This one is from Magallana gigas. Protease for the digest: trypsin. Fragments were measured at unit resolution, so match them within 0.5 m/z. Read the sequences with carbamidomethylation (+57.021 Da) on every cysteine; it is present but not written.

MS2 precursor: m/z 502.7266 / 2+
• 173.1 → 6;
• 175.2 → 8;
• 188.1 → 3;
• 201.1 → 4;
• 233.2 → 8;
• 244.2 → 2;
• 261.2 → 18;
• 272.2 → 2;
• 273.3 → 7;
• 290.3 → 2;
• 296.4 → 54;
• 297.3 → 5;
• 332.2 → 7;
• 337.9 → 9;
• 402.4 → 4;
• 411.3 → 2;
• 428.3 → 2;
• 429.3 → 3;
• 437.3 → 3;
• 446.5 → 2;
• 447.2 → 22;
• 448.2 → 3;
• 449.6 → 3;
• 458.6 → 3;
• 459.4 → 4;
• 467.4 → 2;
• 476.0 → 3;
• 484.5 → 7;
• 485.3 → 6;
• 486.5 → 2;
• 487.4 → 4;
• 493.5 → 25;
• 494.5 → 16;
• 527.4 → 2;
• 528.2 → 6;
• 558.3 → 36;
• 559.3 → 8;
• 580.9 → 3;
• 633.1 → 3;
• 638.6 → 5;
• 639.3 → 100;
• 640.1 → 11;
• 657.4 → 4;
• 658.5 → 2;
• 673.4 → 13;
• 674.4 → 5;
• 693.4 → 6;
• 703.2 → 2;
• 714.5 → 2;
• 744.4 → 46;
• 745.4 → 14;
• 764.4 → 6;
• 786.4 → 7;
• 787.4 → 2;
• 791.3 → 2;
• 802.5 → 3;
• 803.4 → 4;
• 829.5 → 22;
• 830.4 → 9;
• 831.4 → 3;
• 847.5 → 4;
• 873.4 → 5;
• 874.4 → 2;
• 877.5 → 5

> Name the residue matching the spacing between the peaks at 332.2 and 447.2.
Here the gap is 115.0, a match for aspartate (D) with its residue mass of 115.0.

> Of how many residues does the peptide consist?
It contains 9 residues.

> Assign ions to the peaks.
y7	744.4
y5	558.3
b4	447.2
b2	261.2
y7 M+1	745.4
y6	673.4
b8	830.4
a2	233.2
y5 M+1	559.3
y1	175.2
b3	332.2
y8	873.4
b8 M+1	831.4
b4 M+1	448.2
y8^2	437.3
y8 M+1	874.4

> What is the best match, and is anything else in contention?
#1 MEADPTGQR 99%

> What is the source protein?
Ubiquinone biosynthesis protein COQ4 homolog, mitochondrial (A0A8W8L859), residues 113 to 121 (other genes whose proteins hold it: 4).

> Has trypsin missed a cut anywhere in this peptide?
No, none.

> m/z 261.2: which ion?
Ion b2 is the peak at m/z 261.2: the first 2 residues (ME), charge 1+.

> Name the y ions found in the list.
y1, y5, y6, y7 and y8.